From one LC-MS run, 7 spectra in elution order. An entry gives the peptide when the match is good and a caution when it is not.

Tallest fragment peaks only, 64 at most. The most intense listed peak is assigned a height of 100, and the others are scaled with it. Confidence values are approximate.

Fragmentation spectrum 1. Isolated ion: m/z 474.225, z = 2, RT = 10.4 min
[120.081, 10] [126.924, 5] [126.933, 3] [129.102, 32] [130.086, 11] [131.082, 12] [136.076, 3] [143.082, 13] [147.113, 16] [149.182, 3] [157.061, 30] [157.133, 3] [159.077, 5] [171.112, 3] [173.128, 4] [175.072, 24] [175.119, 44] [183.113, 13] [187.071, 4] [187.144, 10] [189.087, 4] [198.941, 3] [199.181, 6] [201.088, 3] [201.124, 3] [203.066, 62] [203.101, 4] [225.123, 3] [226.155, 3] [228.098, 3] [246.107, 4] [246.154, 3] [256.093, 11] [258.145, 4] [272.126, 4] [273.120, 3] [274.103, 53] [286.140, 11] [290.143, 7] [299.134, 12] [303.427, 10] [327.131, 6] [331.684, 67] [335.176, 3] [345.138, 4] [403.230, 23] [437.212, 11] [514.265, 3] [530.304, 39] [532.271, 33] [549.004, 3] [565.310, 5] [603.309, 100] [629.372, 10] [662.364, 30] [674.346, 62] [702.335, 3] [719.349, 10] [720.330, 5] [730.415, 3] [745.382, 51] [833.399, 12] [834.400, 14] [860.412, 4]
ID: SDAAAELDR, probability 0.99
Molecular formula: C37H62N12O17
Share of listed intensity explained: 54%
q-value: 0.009
Neutral mass: 946.435 Da
Ion assignments:
y5: 603.31
y6: 674.35
b2: 203.07
b3: 274.10
y7: 745.38
y1: 175.12
y4: 532.27
a2: 175.07
y3: 403.23
int AA: 143.08
b3-H2O: 256.09
y2: 290.14
b4-H2O: 327.13
int DA-CO: 159.08
b4: 345.14
y8: 860.41
a3: 246.11
int AAE: 272.13
int DA: 187.07
y4-H2O: 514.27
int AE: 201.09
y2-NH3: 273.12

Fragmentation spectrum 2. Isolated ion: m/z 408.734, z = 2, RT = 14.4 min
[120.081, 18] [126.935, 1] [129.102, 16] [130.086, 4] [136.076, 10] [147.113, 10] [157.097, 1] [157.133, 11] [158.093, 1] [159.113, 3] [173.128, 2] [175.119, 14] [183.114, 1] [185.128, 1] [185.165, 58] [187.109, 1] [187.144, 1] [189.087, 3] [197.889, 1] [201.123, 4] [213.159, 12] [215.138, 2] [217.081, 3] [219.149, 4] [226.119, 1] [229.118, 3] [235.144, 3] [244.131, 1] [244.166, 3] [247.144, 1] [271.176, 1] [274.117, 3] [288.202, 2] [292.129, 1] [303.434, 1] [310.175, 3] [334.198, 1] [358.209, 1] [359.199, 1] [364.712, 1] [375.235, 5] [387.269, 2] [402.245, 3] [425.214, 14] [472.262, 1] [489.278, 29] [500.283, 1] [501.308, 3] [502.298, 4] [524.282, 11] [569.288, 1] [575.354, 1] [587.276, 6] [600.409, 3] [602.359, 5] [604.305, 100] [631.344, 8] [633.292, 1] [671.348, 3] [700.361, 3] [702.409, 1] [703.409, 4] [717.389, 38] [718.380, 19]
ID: none found
Neutral mass: 815.453 Da

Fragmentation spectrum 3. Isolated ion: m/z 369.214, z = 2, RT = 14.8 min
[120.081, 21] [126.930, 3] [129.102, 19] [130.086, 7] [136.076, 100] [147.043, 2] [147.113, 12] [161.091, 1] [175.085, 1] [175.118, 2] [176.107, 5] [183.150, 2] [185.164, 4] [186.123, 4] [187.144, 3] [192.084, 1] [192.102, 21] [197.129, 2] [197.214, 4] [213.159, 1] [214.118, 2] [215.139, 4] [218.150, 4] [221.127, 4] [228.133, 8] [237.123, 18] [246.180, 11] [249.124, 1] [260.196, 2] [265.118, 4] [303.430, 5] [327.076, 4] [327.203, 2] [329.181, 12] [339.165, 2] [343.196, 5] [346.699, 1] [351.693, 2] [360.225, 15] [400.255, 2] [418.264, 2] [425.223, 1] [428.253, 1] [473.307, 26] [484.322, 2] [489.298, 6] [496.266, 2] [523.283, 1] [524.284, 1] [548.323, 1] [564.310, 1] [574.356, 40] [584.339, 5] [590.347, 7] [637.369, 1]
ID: no reliable match
Neutral mass: 736.413 Da

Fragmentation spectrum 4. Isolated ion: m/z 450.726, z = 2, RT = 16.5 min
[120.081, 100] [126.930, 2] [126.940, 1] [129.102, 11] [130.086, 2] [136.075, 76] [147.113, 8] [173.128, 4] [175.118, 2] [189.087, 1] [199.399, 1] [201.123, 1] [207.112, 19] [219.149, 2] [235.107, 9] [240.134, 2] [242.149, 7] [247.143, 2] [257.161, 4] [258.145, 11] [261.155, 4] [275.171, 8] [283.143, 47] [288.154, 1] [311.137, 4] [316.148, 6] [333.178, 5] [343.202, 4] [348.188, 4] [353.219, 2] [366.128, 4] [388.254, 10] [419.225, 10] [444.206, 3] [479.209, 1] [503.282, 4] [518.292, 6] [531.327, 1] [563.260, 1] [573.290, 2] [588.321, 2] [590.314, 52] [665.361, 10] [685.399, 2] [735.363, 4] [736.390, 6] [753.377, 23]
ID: FYSDLQK, probability 0.98
Molecular formula: C42H61N9O13
Share of listed intensity explained: 79%
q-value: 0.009
Neutral mass: 899.437 Da
Ion assignments:
Imm-F: 120.08
Imm-Y: 136.08
y5: 590.31
a2: 283.14
y6: 753.38
y2-NH3: 258.15
y1-H2O: 129.10
y3: 388.25
y1: 147.11
y2: 275.17
int LQ: 242.15
int SDL: 316.15
y6-H2O: 735.36
y2-H2O: 257.16
b2: 311.14
int YSD: 366.13
y4: 503.28
int SDLQ: 444.21
y1-NH3: 130.09
y5-NH3: 573.29
Probably mixed in: YAFVASNK, charge 2, m/z 450.24; its peaks: b2 235.11, y2 261.16, y3 348.19, y4 419.23, y5 518.29, y6 665.36

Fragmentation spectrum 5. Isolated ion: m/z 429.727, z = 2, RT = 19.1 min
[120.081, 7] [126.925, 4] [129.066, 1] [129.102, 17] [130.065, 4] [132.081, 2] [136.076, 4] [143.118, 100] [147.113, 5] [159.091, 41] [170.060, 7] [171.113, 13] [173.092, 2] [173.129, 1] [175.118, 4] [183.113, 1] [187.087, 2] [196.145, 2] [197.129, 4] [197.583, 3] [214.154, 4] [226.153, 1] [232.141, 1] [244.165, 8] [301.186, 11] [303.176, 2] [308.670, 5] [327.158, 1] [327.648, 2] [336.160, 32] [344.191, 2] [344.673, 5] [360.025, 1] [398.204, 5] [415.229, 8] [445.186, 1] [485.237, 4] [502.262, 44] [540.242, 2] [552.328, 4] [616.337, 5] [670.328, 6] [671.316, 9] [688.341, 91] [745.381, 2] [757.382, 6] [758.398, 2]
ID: GLWSNGPK, probability 0.98
Molecular formula: C39H59N11O11
Share of listed intensity explained: 82%
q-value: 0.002
Neutral mass: 857.439 Da
Ion assignments:
a2: 143.12
y6: 688.34
y5: 502.26
Imm-W: 159.09
y6-NH3 2+: 336.16
y1-H2O: 129.10
b2: 171.11
y3: 301.19
y6-NH3: 671.32
y4: 415.23
y2: 244.17
y6-H2O: 670.33
y4-NH3: 398.20
y6 2+: 344.67
y1: 147.11
y5-NH3: 485.24
y2-H2O: 226.15

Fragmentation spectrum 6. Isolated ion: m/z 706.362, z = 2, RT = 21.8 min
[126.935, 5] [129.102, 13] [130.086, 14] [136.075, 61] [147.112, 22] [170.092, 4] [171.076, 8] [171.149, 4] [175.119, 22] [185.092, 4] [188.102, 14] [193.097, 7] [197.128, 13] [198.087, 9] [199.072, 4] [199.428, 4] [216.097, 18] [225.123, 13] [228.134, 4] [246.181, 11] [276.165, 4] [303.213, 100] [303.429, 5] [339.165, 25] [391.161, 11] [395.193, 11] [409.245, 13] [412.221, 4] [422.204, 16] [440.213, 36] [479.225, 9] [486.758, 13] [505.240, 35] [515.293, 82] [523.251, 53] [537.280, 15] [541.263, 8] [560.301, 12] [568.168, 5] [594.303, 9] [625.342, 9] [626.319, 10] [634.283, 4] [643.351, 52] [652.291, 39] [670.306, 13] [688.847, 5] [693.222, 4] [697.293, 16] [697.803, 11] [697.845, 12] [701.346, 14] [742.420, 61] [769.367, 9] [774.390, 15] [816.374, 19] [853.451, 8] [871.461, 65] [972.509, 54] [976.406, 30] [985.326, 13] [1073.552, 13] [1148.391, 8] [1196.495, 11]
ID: none found
Neutral mass: 1410.709 Da
Several fragments fit a peptide of similar m/z: QSGYC(+57.02)DYEYVK, charge 2, m/z 706.30; its peaks: y1 147.11, b2 216.10, y2 246.18, y3 409.25, y5 701.35, y6 816.37, y7 976.41, y9 1196.50

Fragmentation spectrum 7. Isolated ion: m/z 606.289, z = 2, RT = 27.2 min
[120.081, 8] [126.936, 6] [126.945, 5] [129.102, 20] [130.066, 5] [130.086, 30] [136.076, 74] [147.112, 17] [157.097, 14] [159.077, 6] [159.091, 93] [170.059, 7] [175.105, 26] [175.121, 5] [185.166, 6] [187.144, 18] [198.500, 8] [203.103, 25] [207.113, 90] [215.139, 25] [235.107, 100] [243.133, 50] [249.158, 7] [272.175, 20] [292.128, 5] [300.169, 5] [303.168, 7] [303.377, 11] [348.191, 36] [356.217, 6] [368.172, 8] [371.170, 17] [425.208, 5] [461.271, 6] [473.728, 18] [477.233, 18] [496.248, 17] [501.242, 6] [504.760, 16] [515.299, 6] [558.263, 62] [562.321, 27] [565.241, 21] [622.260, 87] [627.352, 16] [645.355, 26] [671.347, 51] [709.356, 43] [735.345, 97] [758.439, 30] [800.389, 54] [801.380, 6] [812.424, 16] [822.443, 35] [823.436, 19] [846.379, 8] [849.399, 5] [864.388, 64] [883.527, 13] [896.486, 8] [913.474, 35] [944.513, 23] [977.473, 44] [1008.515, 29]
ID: AYLELGGM(+15.99)GER, probability 0.85
Molecular formula: C51H82N14O18S
Share of listed intensity explained: 52%
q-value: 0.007
Neutral mass: 1210.563 Da
Ion assignments:
b2: 235.11
y7: 735.35
a2: 207.11
y6: 622.26
Imm-Y: 136.08
y8: 864.39
y6-CH4SO: 558.26
y8-CH4SO: 800.39
y7-CH4SO: 671.35
y9: 977.47
b3: 348.19
y9-CH4SO: 913.47
y5: 565.24
b4: 477.23
y8-H2O: 846.38
y7 2+: 368.17
y5-CH4SO: 501.24
int LEL: 356.22
y1: 175.12

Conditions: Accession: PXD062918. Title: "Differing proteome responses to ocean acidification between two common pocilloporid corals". The sample is from Stylophora pistillata. The study asks how two pocilloporid corals, Stylophora pistillata and Pocillopora damicornis, adjust their proteomes to ocean acidification. Colonies were kept for about two months in seawater at control (~480 ppm), moderate (~940 ppm) or high (~2800 ppm) pCO2, and whole-body tissue was analysed by label-free quantitative proteomics with three or more replicates per species and treatment. Conditions of this sample: material: whole body tissue; treatment: seawater pCO2 ~940 ppm; time: 62 days; medium: seawater at 28 C; method: Q Exactive HF, label-free. Proteolytic enzyme: trypsin. Fragmentation method: HCD.